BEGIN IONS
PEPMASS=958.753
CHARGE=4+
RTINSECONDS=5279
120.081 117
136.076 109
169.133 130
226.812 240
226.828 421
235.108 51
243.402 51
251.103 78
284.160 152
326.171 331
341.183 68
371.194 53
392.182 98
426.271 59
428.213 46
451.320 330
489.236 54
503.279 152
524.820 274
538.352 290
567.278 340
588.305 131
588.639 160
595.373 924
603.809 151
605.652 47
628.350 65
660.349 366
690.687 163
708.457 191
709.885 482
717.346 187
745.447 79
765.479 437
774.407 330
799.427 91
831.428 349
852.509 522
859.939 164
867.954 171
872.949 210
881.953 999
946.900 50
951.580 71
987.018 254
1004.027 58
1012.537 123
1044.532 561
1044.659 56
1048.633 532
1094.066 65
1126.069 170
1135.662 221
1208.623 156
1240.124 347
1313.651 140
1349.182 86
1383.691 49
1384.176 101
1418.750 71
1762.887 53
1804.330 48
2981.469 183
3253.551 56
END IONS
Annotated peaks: 881.953: b13++; 595.373: y3; 1044.532: b16++; 1048.633: y8; 852.509: y6; 709.885: b10++; 765.479: y5; 660.349: b9++; 831.428: b12++; 1240.124: b19++; 567.278: b2; 326.171: internal-PID; 451.320: y1; 774.407: b11++; 538.352: y2; 524.820: y8++; 987.018: b15++; 1135.662: y9; 872.949: b13-H2O++; 708.457: y4; 717.346: internal-PIDYLD; 1126.069: b17++; 503.279: b2-CH4SO; 284.160: internal-SPV; 603.809: b8++; 1313.651: b20++; 120.081: Imm-F; 136.076: Imm-Y; 1384.176: b22-NH3++; 392.182: internal-IDY; 1349.182: b21++; 951.580: y7; 1418.750: b10; 341.183: internal-PVSG; 489.236: internal-PIDY; 1762.887: b13; 371.194: internal-SPVS; 1383.691: b22-H2O++
What it could be:
- (+304.21)-M(+15.99)DPARDTVLVENTPIDYLDFASPVSGLGSK(+304.21)	near certain, 99%
Modified residues: a TMTpro tag on the N-terminus, oxidation on M1 and a TMTpro tag on K30 | Elemental formula: C157[13C]14H273N37[15N]4O55S | Intensity explained: 78% | Residues the ladder does not order: M1-D2, P3-V8, P14-I15, L18-D19

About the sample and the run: Protease for the digest: trypsin. Note that the instrument was Orbitrap Fusion Lumos.